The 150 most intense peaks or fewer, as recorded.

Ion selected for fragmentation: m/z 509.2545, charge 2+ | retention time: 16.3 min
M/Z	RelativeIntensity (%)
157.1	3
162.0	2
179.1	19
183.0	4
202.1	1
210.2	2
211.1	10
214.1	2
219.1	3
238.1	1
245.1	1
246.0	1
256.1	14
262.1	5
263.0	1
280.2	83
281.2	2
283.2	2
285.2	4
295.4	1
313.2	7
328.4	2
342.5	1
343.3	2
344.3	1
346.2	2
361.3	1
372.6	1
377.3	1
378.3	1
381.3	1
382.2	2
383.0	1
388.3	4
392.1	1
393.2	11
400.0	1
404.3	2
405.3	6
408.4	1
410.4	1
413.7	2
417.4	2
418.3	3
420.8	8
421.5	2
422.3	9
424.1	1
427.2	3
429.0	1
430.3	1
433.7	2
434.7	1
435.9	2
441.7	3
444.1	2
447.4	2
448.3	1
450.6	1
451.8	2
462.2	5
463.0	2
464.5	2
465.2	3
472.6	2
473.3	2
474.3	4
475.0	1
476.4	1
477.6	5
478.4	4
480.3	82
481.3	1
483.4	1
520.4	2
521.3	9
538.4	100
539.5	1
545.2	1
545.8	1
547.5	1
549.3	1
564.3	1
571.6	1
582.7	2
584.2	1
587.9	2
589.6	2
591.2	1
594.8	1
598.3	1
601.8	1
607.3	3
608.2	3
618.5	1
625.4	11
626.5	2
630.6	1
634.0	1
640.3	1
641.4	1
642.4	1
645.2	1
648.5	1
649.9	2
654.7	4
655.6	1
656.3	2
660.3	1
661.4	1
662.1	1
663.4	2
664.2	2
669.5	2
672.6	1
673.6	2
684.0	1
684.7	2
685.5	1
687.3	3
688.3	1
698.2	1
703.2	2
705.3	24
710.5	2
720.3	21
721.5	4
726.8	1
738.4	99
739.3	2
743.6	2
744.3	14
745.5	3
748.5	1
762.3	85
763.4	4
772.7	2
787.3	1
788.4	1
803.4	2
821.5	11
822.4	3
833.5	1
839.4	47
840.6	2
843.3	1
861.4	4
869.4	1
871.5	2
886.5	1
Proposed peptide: GVVGPQSITC[Carbamidomethyl] (0.99)
Calculated monoisotopic mass: 1016.4961 Da; Explained intensity: 75%; Bonds covered: 7 of 9; Protein: C4b-binding protein alpha chain (C4BPA, P04003); Position in protein: 516-525; Protein's organism: Homo sapiens; Measured neutral mass: 1016.494 Da; Cleavage: one end was not made by the enzyme; Order not fixed by the main ion series: G1-V2, P5-Q6
Peak identities: y1 179.1, y2 280.2, y3 393.2, y4 480.3, y6 705.3, y7 762.3, y8 861.4, b2 157.1, b3 256.1, b4 313.2, b6 538.4, b7 625.4, b8 738.4, b9 839.4, y2-H2O 262.1, y4-H2O 462.2, y6-H2O 687.3, y7-H2O 744.3, b6-H2O 520.4, b6-NH3 521.3, b7-H2O 607.3, b8-H2O 720.3, b9-H2O 821.5, a4 285.2, y4 M+1 481.3, b6 M+1 539.5, b7 M+1 626.5, y6-H2O M+1 688.3, b8 M+1 739.3, y7-H2O M+1 745.5, y7 M+1 763.4, b9 M+1 840.6

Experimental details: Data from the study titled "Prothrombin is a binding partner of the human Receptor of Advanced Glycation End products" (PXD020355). The sample was taken from Homo sapiens. Experimental condition: material: plasma; extract: pull-down eluate, SDS-PAGE gel band, trypsin and chymotrypsin in-gel digest; fraction: gel spot 14. Cleaved with chymotrypsin. Spectra were recorded on LTQ Orbitrap using CID fragmentation. Expect fragment mass errors of up to 0.5 m/z.